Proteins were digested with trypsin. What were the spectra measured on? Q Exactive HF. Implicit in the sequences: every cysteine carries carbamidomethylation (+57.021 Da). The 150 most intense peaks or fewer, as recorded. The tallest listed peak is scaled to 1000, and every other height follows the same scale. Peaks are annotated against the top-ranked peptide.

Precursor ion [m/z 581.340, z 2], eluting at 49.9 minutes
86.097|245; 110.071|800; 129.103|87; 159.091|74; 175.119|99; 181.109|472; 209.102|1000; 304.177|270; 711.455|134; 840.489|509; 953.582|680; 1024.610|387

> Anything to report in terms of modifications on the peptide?
No, there is none to report.

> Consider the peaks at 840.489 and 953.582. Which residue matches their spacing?
Here the gap is 113.093, a match for leucine or isoleucine (L/I) with its residue mass of 113.084.

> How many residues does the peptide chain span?
Peptide length = 11 residues.

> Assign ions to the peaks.
| m/z | ion |
|---|---|
| 175.119 | y1 |
| 711.455 | y7 |
| 840.489 | y8 |
| 953.582 | y9 |
| 1024.610 | y10 |
| 209.102 | b2 |
| 304.177 | b3-H2O |
| 181.109 | a2 |
| 86.097 | Imm-L/I |
| 110.071 | Imm-H |

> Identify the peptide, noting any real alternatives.
HAIEAGVPVLR [secure, 99%]

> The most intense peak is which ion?
Ion b2 is the peak at m/z 209.102: the first 2 residues (HA), charge 1+.

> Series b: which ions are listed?
b2.

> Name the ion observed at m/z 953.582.
m/z 953.582, ion y9, the last 9 residues (IEAGVPVLR), charge 1+.

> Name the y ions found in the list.
y1, y7, y8, y9 and y10.